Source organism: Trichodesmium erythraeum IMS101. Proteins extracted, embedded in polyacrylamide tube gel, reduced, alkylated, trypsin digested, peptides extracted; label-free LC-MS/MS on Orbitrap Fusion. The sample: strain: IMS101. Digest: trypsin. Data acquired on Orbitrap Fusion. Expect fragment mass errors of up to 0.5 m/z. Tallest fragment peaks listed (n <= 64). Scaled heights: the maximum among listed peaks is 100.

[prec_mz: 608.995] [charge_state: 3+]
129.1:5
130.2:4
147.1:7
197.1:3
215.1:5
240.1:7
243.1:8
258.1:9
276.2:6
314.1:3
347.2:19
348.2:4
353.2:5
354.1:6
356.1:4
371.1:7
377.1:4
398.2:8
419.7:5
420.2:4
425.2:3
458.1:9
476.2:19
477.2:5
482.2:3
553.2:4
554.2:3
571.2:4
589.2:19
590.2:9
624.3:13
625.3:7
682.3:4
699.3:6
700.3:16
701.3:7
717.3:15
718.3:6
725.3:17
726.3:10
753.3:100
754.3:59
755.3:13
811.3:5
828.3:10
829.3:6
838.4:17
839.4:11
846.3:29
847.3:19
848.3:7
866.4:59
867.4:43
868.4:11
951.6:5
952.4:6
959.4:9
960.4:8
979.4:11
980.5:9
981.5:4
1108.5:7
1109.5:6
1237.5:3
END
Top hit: AGLRPEEILEQIEAEK 0.99
Molecular formula: C79H133N21O28 | Explained intensity: 67% | Protein match: NAD(P)H-quinone oxidoreductase subunit I (ndhI, Q115G6) | Position in protein: 181-196 | Neutral mass: 1823.963 Da | Residues whose order the peaks leave open: A1-R4, P5-E6
Fragment ions: y1 = 147.1, y2-H2O = 258.1, y2 = 276.2, y3 = 347.2, b7^2 = 377.1, b4 = 398.2, y4-H2O = 458.1, y4 = 476.2, y5-H2O = 571.2, y5 = 589.2, y5 13C = 590.2, b6 = 624.3, b6 13C = 625.3, y6-H2O = 699.3, y6-NH3 = 700.3, y6-NH3 13C = 701.3, y6 = 717.3, y6 13C = 718.3, a7 = 725.3, b7 = 753.3, b7 13C = 754.3, y7-H2O = 828.3, y7 = 846.3, y7 13C = 847.3, b8 = 866.4, y8 = 959.4, b9 = 979.4, b10 = 1108.5, b10 13C = 1109.5